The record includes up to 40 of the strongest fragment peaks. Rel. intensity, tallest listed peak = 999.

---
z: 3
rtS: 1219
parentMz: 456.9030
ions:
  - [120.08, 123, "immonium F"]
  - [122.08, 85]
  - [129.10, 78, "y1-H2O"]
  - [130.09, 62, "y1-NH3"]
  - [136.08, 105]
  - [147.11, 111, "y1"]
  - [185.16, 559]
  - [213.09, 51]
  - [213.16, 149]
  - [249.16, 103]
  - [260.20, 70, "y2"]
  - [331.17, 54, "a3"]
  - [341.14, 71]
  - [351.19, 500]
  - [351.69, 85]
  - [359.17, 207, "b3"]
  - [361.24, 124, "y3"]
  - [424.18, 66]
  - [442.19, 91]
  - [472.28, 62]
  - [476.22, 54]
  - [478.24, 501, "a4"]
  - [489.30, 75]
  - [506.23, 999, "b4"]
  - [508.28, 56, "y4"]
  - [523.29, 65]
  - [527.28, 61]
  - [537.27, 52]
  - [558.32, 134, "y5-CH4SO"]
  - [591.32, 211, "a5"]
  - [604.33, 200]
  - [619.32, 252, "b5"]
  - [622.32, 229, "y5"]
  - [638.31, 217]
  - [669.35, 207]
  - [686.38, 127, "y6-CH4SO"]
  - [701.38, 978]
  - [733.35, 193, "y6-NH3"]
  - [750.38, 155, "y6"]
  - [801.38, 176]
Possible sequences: {"RDSFIQNM[Oxidation]TLK": "secure, 99%"}
Modifications: oxidation on M8
Formula: C58H97N17O19S
Theoretical neutral mass: 1367.6867 Da
Error: +0.3 ppm
Share of listed intensity explained: 48%
Cleavages seen: 8 of 10
Protein's organism: Spironucleus salmonicida
Measured neutral mass: 1367.687 Da
Residues whose order the peaks leave open: R1-S3

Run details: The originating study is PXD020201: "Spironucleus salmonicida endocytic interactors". Sample organism: Spironucleus salmonicida. Sample conditions: extract: native anti-HA co-immunoprecipitation eluate. Digestion: trypsin. Instrument used: Orbitrap Fusion Lumos.